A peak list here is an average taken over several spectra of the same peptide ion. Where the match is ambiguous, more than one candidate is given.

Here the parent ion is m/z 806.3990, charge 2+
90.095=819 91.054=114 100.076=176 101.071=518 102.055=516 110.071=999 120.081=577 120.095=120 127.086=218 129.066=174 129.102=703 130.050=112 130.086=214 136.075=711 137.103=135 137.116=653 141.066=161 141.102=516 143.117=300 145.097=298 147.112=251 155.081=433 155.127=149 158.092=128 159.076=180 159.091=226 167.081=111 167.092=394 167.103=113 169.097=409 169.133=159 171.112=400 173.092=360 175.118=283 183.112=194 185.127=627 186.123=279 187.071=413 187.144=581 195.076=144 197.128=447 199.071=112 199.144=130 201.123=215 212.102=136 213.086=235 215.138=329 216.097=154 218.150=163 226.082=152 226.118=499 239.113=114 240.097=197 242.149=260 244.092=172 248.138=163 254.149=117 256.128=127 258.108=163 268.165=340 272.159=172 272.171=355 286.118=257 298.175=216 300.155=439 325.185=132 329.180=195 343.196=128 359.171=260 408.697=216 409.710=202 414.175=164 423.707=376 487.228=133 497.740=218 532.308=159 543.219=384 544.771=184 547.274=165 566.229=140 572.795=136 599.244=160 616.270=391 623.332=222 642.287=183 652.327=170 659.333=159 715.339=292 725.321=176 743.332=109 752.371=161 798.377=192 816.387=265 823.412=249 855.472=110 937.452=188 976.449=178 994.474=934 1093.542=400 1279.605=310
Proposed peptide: ATLGEVGNAEHM[Carbamidomethyl]LR[Carbamidomethyl]
Estimated confidence: 0.45
Other possibilities: ATLGEVGNAEH[Carbamidomethyl]MLR[Carbamidomethyl] (0.10); anything else (0.45)
The site of the modification is ambiguous.
Fragment annotation (best match): 173.092 (b2), 343.196 (b4), 652.327 (y4-H2O), 155.081 (b2-H2O), 268.165 (b3-H2O), 325.185 (b4-H2O), 725.321 (b8-NH3), 145.097 (a2), 102.055 (imm. E), 110.071 (imm. H)

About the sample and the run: The specimen is from Escherichia coli. The technique used to fragment the peptides was HCD.